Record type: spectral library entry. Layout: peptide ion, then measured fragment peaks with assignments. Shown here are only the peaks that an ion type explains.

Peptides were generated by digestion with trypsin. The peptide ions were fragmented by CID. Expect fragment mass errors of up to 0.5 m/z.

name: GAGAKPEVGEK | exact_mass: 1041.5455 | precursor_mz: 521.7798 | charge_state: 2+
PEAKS
229.1 Th, 8 (a4)
257.1 Th, 10 (b4)
276.2 Th, 6 (y2)
333.1 Th, 9 (y3)
357.3 Th, 5 (a5)
432.3 Th, 30 (y4)
433.4 Th, 5 (y4 iso1)
458.0 Th, 44 (y9++)
493.5 Th, 11 (y10++)
513.0 Th, 100 (precursor-H2O++)
611.4 Th, 23 (b7)
612.5 Th, 5 (b7 iso1)
658.4 Th, 99 (y6)
659.4 Th, 21 (y6 iso1)
710.4 Th, 10 (b8)
767.5 Th, 7 (b9)
786.5 Th, 23 (y7)
787.5 Th, 6 (y7 iso1)
896.6 Th, 23 (b10 or y9-H2O)
914.6 Th, 12 (y9)
Match probability: 99%